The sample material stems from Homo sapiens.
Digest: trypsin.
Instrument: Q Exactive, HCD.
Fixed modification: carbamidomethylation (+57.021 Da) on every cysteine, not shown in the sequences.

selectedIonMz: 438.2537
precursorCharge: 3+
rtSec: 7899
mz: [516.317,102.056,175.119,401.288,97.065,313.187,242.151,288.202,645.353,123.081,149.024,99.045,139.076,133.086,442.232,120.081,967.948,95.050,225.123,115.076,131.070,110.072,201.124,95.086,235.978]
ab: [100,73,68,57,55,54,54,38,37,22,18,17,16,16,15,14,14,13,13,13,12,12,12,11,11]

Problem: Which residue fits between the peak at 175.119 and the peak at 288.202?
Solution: The gap is 113.083, which matches leucine or isoleucine (L/I), residue mass 113.084.

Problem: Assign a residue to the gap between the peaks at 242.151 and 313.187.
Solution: The gap amounts to 71.036; the matching residue is alanine (A) at residue mass 71.037.

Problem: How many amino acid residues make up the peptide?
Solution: 11 residues.

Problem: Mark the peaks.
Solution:
| m/z | ion |
|---|---|
| 102.056 | imm E |
| 175.119 | y1 |
| 225.123 | b2-NH3 |
| 242.151 | b2 |
| 288.202 | y2 |
| 313.187 | b3 |
| 401.288 | y3 |
| 442.232 | int. QAIE |
| 516.317 | y4 |
| 645.353 | y5 |

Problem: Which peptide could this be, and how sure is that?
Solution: IQAIELEDLLR
Match confidence: 99%
Alternatives: nothing close

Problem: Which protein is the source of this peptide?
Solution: Biglycan (BGN, P21810), residues 241 to 251.

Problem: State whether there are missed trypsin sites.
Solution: The peptide contains none.

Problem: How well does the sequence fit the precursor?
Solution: -0.4 ppm, based on a calculated m/z of 438.2539.